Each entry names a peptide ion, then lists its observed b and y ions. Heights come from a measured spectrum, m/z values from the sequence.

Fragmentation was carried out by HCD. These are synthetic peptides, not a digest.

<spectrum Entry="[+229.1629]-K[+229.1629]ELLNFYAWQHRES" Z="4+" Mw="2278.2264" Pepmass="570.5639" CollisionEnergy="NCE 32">
<mzs>264.630 328.659 358.739 391.194 415.281 421.699 457.217 471.823 528.253 528.845 538.749 602.379 656.311 683.910 719.429 812.469 842.390 876.498 913.427 1076.491</mzs>
<intensities>4 1 4 7 12 8 4 16 30 100 1 87 27 34 40 2 20 1 18 3</intensities>
<annotation>"y4^2+" "y5^2+" "b2^2+" "y3" "b3^2+" "y6^2+" "y7^2+" "b4^2+" "y4" "b5^2+" "y8^2+" "b6^2+" "y5" "b7^2+" "b8^2+" "b9^2+" "y6" "b10^2+" "y7" "y8"</annotation>
</spectrum>

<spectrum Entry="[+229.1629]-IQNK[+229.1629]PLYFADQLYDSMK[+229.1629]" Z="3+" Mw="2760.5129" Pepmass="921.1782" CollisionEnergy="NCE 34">
<mzs>343.254 376.276 471.313 471.810 507.316 520.337 576.879 585.356 594.348 658.411 709.375 731.945 767.463 824.977 872.439 889.006 942.614 945.548 985.523 1027.080 1084.593 1089.089 1113.581 1128.109 1152.750 1193.630 1210.140 1228.608 1299.645 1315.814 1446.714 1462.882 1609.777 1648.946 1819.914</mzs>
<intensities>14 24 10 25 13 3 29 6 61 52 40 36 30 100 64 64 12 28 20 8 24 3 20 7 3 3 6 13 12 5 7 3 3 2 3</intensities>
<annotation>"b1" "y1" "b2" "b4^2+" "y2" "b5^2+" "b6^2+" "b3" "y3" "b7^2+" "y4" "b8^2+" "b9^2+" "b10^2+" "y5" "b11^2+" "b4" "b12^2+" "y6" "b13^2+" "b14^2+" "y14^2+" "y7" "b15^2+" "b6" "b16^2+" "y16^2+" "y8" "y9" "b7" "y10" "b8" "y11" "b10" "y13"</annotation>
</spectrum>

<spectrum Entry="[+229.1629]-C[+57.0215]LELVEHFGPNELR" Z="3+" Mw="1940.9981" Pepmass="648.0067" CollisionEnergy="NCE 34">
<mzs>175.119 288.203 314.674 390.201 416.719 417.246 485.249 503.285 531.289 549.770 555.794 599.304 628.341 629.329 632.328 655.846 657.839 685.363 745.412 763.387 776.910 827.908 832.431 844.480 884.451 969.490 973.523 1098.533 1110.582</mzs>
<intensities>19 32 2 5 2 2 42 7 2 5 68 4 25 25 42 4 14 100 49 4 1 13 68 29 4 16 56 7 2</intensities>
<annotation>"y1" "y2" "y5^2+" "b1" "y7^2+" "y3" "y8^2+" "b2" "y4" "y9^2+" "b7^2+" "y10^2+" "y5" "b8^2+" "b3" "y11^2+" "b9^2+" "y6" "b4" "b11^2+" "y13^2+" "b12^2+" "y7" "b5" "b13^2+" "y8" "b6" "y9" "b7"</annotation>
</spectrum>

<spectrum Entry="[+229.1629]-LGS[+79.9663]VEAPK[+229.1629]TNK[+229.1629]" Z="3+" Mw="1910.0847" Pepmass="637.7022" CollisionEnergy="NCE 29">
<mzs>343.254 376.276 400.276 490.319 523.342 558.861 567.274 591.366 623.382 672.916 795.385 866.422</mzs>
<intensities>43 30 12 9 100 94 7 18 35 77 14 15</intensities>
<annotation>"b1" "y1" "b2" "y2" "y5^2+" "y6^2+" "b3" "y3" "y7^2+" "y8^2+" "b5" "b6"</annotation>
</spectrum>

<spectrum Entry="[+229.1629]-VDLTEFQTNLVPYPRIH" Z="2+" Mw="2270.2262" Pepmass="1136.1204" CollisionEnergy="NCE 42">
<mzs>156.077 269.161 329.239 444.266 522.315 557.350 658.397 685.378 782.431 787.440 881.499 934.508 994.583 1062.567 1108.626 1163.615 1209.674 1277.657 1337.732 1390.742 1484.801 1714.891</mzs>
<intensities>19 13 23 100 10 20 16 2 19 31 5 10 3 7 2 3 2 7 3 3 3 1</intensities>
<annotation>"y1" "y2" "b1" "b2" "y4" "b3" "b4" "y5" "y6" "b5" "y7" "b6" "y8" "b7" "y9" "b8" "y10" "b9" "y11" "b10" "y12" "y14"</annotation>
</spectrum>

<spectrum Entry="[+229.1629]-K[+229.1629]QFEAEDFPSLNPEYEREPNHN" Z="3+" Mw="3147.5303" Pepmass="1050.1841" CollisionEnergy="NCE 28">
<mzs>270.120 481.215 496.302 531.821 587.428 596.342 642.784 653.856 699.805 727.390 756.347 766.359 775.916 819.432 848.390 875.974 921.924 932.996 1191.677 1284.560 1306.704 1334.668 1398.603 1440.216 1453.773</mzs>
<intensities>7 11 7 4 6 12 25 100 15 69 4 6 12 27 29 24 30 60 6 32 21 10 12 6 12</intensities>
<annotation>"y2" "y4" "b4^2+" "b5^2+" "b1" "b6^2+" "y10^2+" "b7^2+" "y11^2+" "b8^2+" "y12^2+" "y6" "b9^2+" "b10^2+" "y14^2+" "b11^2+" "y15^2+" "b12^2+" "b6" "y10" "b7" "b18^2+" "y11" "b20^2+" "b8"</annotation>
</spectrum>

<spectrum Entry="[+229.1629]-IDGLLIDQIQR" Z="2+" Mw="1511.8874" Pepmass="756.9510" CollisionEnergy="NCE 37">
<mzs>175.119 303.178 343.254 416.262 458.281 515.303 544.320 628.387 659.347 741.471 772.431 854.555 885.515 969.582 998.599 1055.621 1097.640 1170.648 1210.724 1338.783</mzs>
<intensities>34 6 23 5 58 15 100 39 9 58 10 20 11 58 4 70 25 32 7 9</intensities>
<annotation>"y1" "y2" "b1" "y3" "b2" "b3" "y4" "b4" "y5" "b5" "y6" "b6" "y7" "b7" "y8" "y9" "b8" "y10" "b9" "b10"</annotation>
</spectrum>